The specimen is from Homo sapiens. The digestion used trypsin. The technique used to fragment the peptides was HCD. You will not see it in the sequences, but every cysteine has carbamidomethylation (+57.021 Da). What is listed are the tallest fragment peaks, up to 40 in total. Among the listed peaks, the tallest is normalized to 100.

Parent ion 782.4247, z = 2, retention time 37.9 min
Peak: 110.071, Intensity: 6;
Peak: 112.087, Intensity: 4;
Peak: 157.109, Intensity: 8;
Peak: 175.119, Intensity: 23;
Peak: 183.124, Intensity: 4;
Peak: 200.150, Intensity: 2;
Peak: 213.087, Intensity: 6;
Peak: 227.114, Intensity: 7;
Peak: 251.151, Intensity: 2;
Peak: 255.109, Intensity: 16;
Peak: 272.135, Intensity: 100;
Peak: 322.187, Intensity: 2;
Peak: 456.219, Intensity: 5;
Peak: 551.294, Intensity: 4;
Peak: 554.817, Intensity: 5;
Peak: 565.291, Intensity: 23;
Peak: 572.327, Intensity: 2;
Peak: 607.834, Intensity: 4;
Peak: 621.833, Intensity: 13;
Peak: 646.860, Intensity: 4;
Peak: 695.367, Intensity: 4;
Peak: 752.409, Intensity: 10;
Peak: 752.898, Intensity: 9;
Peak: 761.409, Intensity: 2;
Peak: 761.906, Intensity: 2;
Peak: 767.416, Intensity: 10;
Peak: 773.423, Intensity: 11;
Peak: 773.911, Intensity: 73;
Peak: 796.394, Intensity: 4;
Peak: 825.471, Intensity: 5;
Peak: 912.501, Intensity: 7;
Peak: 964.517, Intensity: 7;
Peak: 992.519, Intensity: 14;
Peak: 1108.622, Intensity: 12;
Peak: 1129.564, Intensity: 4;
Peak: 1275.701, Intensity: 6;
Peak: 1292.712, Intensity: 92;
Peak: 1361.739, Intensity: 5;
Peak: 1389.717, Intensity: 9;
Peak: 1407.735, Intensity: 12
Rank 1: RDPSPVSGPVHLFR 99%
Modifications: none
Calculated mass: 1562.8318 Da
Error: +2.0 ppm
Intensity explained: 89%
Protein's organism: Homo sapiens
Peak identities: y1 +R 175.119, y2 +F 322.187, y4 +HL 572.327, y7 +GPV 825.471, y8 +S 912.501, y10 +PV 1108.622, y10^2+ 554.817, y12 +PS 1292.712, y12^2+ 646.860, y13 +D 1407.735, b2 +RD 272.135, b4 +PS 456.219, b8 796.394, b10 +PV 992.519, b11 +H 1129.564, b11^2+ 565.291, b12^2+ +L 621.833, b13 +F 1389.717, b13^2+ 695.367, y1-H2O 157.109, b2-NH3 255.109, a10 964.517, a13 1361.739, prec-H2O^2+ 773.423, prec-NH3^2+ 773.911, DP internal 213.087, HL internal 251.151, immonium H 110.071, immonium R-NH3 112.087